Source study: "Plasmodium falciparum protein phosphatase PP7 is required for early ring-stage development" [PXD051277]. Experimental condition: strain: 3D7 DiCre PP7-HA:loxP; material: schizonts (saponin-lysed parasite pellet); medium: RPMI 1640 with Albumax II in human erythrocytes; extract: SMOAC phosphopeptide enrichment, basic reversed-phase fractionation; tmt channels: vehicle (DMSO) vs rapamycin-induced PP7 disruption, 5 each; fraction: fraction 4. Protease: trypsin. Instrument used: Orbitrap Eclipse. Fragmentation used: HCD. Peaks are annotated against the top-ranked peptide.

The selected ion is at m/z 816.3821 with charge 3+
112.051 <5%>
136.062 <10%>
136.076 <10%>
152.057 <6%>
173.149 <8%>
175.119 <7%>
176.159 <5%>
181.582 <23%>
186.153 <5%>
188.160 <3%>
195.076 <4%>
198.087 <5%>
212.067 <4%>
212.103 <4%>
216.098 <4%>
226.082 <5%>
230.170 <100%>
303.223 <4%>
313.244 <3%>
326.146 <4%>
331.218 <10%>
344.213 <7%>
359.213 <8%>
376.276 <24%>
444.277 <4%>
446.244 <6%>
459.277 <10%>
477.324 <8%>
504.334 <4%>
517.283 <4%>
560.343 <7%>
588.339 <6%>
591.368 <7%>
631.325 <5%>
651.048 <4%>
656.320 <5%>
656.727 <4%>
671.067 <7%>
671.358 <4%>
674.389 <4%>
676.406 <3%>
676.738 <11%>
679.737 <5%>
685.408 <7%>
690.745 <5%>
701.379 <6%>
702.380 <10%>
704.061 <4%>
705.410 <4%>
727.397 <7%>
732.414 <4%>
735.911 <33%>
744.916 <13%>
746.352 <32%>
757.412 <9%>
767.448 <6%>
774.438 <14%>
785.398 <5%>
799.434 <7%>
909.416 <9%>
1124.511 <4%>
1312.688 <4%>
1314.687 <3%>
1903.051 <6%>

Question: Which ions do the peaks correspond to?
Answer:
136.076,imm Y
230.170,whole tag
331.218,a1
359.213,b1
376.276,y1
446.244,b2
477.324,y2
517.283,b3
591.368,y3
631.325,b4
705.410,y4
746.352,b5
909.416,b6
1124.511,b8

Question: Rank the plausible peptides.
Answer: (tmt)-ESANDYTNDNQM(ox)NNNTK(tmt) [good]

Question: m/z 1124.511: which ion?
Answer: m/z 1124.511 = b8; the first 8 residues (ESANDYTN), charge 1+.

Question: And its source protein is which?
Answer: PHAX domain-containing protein, putative (PF3D7_1021900, Q8IJI4), residues 275 to 291.

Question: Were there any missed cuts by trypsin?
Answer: There are none.

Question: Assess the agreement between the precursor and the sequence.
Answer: Theory gives m/z 816.3764; the error is then +7.0 ppm.